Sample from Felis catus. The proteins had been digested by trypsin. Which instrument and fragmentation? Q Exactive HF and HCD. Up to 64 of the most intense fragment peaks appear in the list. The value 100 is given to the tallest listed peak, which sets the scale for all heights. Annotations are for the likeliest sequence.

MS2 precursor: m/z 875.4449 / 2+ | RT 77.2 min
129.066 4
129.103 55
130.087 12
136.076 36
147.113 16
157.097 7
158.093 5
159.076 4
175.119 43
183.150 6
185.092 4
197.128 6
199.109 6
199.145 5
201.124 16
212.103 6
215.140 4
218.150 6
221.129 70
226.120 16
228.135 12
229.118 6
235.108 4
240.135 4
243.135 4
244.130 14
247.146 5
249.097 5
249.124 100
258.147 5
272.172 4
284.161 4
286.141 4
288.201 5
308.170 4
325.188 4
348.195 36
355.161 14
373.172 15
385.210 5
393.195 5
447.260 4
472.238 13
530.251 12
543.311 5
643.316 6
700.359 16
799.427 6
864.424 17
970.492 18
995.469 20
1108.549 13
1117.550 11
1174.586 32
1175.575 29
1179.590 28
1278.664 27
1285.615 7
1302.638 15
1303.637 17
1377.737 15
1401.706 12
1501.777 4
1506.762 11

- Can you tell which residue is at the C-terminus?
  R, that is, arginine.

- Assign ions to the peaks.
  y1 at 175.12, y2 at 288.20, y7 at 864.42, y8 at 995.47, y9 at 1108.55, y10 at 1179.59, y11 at 1278.66, y12 at 1377.74, y13 at 1506.76, b2 at 244.13, b3 at 373.17, b4 at 472.24, y1-NH3 at 158.09, b2-H2O at 226.12, b3-H2O at 355.16

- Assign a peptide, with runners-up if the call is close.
  DKEVVALMSQTEMLR 99%